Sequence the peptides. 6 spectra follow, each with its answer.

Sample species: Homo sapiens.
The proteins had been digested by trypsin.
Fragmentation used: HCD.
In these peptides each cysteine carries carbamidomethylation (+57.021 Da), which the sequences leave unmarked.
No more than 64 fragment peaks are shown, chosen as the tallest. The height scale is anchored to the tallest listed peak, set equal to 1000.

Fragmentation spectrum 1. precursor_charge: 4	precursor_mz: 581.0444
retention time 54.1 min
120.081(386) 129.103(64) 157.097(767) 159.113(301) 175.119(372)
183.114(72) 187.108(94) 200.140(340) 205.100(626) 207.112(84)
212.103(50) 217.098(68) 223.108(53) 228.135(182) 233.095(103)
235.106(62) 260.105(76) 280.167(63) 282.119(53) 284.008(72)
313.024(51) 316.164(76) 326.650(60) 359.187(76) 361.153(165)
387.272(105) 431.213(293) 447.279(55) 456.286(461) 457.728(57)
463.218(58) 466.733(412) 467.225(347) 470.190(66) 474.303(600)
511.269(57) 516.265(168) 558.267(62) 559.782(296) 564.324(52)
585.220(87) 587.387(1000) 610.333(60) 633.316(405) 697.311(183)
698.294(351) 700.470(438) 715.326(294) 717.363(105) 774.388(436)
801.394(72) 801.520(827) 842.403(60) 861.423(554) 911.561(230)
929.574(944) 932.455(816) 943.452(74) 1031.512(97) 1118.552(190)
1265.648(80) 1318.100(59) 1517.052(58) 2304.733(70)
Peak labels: {"y8": 932.455, "y7": 861.423, "y6": 774.388, "y8++": 466.733, "y11++": 633.316, "Imm-F": 120.081, "y1": 175.119, "b6-NH3": 698.294, "y3": 467.225, "internal IN-CO": 200.140, "internal SV-CO": 159.113, "y10++": 559.782, "b6": 715.326, "y7++": 431.213, "y10": 1118.552, "b6-H2O": 697.311, "internal IN": 228.135, "y9++": 516.265, "y5": 717.363, "y9": 1031.512, "internal SV": 187.108, "b5-NH3": 585.220, "y5++": 359.187, "b4-NH3": 470.190, "b4-H2O++": 235.106, "b8-NH3++": 463.218, "y8-H2O++": 457.728, "internal SGH": 282.119}
Best match: QDKDDIINIFSVASGHLYER isolated at M+1
Conf.: fairly confident, 90%
Mods: none
Calculated mass: 2319.1495 Da
Species: Homo sapiens
Order not shown by the fragments: Q1-I6, I7-I9, H16-L17, Y18-E19

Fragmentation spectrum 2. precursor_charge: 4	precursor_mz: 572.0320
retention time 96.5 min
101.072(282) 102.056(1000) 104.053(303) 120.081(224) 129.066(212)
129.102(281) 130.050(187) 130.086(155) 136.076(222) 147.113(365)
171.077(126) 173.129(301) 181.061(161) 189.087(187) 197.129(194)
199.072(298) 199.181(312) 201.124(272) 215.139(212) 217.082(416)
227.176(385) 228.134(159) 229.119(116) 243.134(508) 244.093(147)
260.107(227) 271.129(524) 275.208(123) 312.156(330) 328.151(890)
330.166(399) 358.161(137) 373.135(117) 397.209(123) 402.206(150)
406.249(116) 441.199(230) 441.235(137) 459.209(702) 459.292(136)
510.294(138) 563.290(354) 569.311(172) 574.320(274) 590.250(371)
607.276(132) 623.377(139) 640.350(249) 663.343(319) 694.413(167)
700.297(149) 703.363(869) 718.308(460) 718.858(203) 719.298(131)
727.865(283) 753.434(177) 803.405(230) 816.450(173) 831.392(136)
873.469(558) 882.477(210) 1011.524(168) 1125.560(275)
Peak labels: {"Imm-E": 102.056, "b4": 459.209, "internal LE": 243.134, "b6": 718.308, "b2": 217.082, "b3": 330.166, "b5": 590.250, "y1": 147.113, "y9++": 563.290, "b3-H2O": 312.156, "y11++": 663.343, "Imm-M": 104.053, "internal SL-CO": 173.129, "b2-H2O": 199.072, "y12++": 727.865, "Imm-Q": 101.072, "y1-H2O": 129.102, "y9": 1125.560, "internal SL": 201.124, "y5": 640.350, "b4-H2O": 441.199, "internal MQ": 260.107, "Imm-Y": 136.076, "internal LE-CO": 215.139, "y7": 882.477, "y12-H2O++": 718.858, "a2": 189.087, "y6": 753.434, "y4": 569.311, "y8": 1011.524, "internal LN": 228.134, "y1-NH3": 130.086, "b6-H2O": 700.297, "internal NE": 244.093, "internal DLE": 358.161, "b7": 831.392, "y2": 275.208, "internal NEE": 373.135, "y3": 406.249, "internal DL": 229.119}
Best match: TDLEMQIESLNEELAYMKK
Conf.: confident, 99%
Mods: none
Calculated mass: 2284.0967 Da
Order not shown by the fragments: T1-D2, S9-L10

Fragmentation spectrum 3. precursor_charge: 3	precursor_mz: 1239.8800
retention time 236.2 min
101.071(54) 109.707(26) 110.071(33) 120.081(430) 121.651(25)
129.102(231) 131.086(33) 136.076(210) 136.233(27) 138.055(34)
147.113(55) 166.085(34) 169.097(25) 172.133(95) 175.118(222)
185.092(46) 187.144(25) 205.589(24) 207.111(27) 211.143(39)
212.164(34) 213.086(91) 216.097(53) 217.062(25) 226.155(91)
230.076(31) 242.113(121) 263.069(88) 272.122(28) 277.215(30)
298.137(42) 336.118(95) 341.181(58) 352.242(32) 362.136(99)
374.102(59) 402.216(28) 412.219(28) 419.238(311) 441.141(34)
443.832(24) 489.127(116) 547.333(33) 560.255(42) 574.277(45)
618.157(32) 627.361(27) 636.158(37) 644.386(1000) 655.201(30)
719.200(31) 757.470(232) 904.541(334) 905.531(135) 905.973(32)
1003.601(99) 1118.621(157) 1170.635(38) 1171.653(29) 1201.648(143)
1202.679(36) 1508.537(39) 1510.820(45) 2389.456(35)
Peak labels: {"y5": 644.386, "Imm-F": 120.081, "y7": 904.541, "y3": 419.238, "y6": 757.470, "y1": 175.118, "Imm-Y": 136.076, "y8": 1003.601, "internal YGD": 336.118, "internal PK": 226.155, "internal DM[+15.9949]": 263.069, "Imm-Q": 101.071, "internal SQ": 216.097, "b12-NH3": 1508.537, "internal IP": 211.143, "y4": 547.333, "y3-NH3": 402.216, "internal GDV": 272.122, "y5-NH3": 627.361}
Best match: CTEDM[+15.9949]TEDELREFFSQYGDVMDVFIPKPFR
Conf.: fairly confident, 85%
Other contenders: CTEDMTEDELREFFSQYGDVM[+15.9949]DVFIPKPFR - doubtful, 5%
Mods: oxidation on M5
Calculated mass: 3716.6473 Da
Species: Homo sapiens
Order not shown by the fragments: C1-D22, P28-F29

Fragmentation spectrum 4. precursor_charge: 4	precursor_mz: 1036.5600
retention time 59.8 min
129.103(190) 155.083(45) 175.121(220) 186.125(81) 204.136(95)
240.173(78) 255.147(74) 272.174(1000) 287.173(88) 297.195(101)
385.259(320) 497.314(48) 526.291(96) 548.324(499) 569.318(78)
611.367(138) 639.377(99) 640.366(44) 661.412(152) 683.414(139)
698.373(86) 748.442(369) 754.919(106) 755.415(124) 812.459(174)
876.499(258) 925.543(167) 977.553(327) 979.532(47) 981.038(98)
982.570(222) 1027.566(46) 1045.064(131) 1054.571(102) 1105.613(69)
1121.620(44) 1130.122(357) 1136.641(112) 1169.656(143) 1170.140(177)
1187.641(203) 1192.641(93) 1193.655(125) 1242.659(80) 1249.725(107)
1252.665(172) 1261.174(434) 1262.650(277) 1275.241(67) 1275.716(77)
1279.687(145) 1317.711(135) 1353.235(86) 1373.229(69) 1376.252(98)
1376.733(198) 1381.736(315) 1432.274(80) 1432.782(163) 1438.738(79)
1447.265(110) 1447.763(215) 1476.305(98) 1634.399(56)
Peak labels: {"y2": 272.174, "y4": 548.324, "y22++": 1261.174, "y6": 748.442, "y20++": 1130.122, "y8": 977.553, "y3": 385.259, "y25++": 1381.736, "y11-NH3": 1262.650, "y7": 876.499, "b10": 982.570, "y1": 175.121, "y26++ isotope": 1447.763, "y21++": 1187.641, "b8": 812.459, "y22-NH3++": 1252.665, "b9": 925.543, "b28++ isotope": 1432.782, "y5": 661.412, "y11": 1279.687, "b23++": 1169.656, "b7": 683.414, "y23++": 1317.711, "y18++": 1045.064, "y10 isotope": 1193.655, "b16++ isotope": 755.415, "b12": 1136.641, "y26++": 1447.265, "b13": 1249.725, "b16++": 754.919, "internal PLSVEL": 639.377, "y17++": 981.038, "internal PLSVE": 526.291, "y10": 1192.641, "b3": 287.173, "y24++": 1353.235, "internal GK": 186.125, "b28++": 1432.274, "y26-NH3++": 1438.738, "y2-NH3": 255.147, "y25-NH3++": 1373.229, "y9": 1105.613, "b5": 497.314, "b21++": 1027.566, "internal GP": 155.083, "y20-NH3++": 1121.620}
Best match: TGKPLSVELGPGIMGAIFDGIQRPLSDISSQTQSIYIPR isolated at M+1
Conf.: fairly confident, 90%
Mods: none
Calculated mass: 4141.1882 Da
Species: Homo sapiens
Order not shown by the fragments: T1-K3, P4-L5, S6-V7, P11-G12, G20-I21, P24-I28

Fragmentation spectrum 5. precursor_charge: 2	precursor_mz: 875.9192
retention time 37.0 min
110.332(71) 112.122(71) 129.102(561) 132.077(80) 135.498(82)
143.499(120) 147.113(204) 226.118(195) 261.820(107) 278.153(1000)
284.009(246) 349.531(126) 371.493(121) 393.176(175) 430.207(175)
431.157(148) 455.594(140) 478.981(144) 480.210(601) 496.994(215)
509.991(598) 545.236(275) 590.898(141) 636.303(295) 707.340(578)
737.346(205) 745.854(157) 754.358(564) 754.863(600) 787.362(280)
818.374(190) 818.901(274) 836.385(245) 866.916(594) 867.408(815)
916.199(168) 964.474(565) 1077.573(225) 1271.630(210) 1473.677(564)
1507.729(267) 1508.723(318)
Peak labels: {"y2": 278.153, "parent-NH3++": 867.408, "y4": 480.210, "y13++ isotope": 754.863, "parent-H2O++": 866.916, "y7": 707.340, "y9": 964.474, "b13": 1473.677, "y13++": 754.358, "y1-H2O": 129.102, "y13 isotope": 1508.723, "y6": 636.303, "b6": 787.362, "b4": 545.236, "y13": 1507.729, "y8": 836.385, "y10": 1077.573, "b11": 1271.630, "b13++": 737.346, "y1": 147.113, "b2-H2O": 226.118, "y8-H2O": 818.374, "b3": 430.207, "y3": 393.176, "y13-NH3++": 745.854, "internal WDE": 431.157}
Best match: DKWDELKEAGVSDMK
Conf.: confident, 99%
Mods: none
Calculated mass: 1749.8244 Da
Species: Homo sapiens
Order not shown by the fragments: D1-K2, G10-V11

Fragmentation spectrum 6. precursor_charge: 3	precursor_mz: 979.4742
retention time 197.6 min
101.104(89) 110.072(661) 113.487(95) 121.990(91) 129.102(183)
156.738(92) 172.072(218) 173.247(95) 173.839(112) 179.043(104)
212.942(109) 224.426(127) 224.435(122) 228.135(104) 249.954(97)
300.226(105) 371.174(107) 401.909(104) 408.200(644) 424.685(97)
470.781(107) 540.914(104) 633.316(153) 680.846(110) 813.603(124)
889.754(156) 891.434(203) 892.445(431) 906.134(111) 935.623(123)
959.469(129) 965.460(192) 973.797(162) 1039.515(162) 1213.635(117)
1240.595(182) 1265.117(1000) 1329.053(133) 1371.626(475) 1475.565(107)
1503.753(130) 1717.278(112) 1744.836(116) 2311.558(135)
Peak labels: {"y23++": 1265.117, "Imm-H": 110.072, "b3": 408.200, "y11": 1371.626, "y7": 892.445, "b1": 172.072, "b8": 891.434, "y10": 1240.595, "y8": 1039.515, "parent-NH3+++": 973.797}
Best match: [+43.0058]-QVHPDTGISSKAMGIMNSFVNDIFER
Conf.: fairly confident, 90%
Mods: carbamylation on the N-terminus
Calculated mass: 2935.3957 Da
Order not shown by the fragments: V2-H3, P4-I8, S9-I15, N17-S18, V20-R26